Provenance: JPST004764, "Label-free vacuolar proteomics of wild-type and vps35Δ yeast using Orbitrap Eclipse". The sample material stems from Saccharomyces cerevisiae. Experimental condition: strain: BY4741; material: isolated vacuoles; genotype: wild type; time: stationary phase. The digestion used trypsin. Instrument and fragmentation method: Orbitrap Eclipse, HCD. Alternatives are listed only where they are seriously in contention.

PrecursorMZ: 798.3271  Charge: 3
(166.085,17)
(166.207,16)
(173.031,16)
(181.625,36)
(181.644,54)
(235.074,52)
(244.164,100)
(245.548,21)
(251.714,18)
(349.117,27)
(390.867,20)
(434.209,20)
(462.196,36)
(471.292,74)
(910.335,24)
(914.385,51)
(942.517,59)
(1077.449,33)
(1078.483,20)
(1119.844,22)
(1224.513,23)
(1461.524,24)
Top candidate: SM(ox)NLIDGFDC(cam)FYSTDDHDPK
Confidence in the match: 0.90
Competing matches: none close
Theoretical neutral mass: 2391.9624 Da | From protein: Vacuolar v-SNARE NYV1 (NYV1, Q12255) | Residues: 70-89 | Organism: Saccharomyces cerevisiae | Order not fixed by the main ion series: S1-M2, I5-C10, S13-D18, P19-K20
Ion assignments: 235.074 is b2; 244.164 is y2; 349.117 is b3; 434.209 is a4; 462.196 is b4; 914.385 is y8; 1077.449 is y9; 1224.513 is y10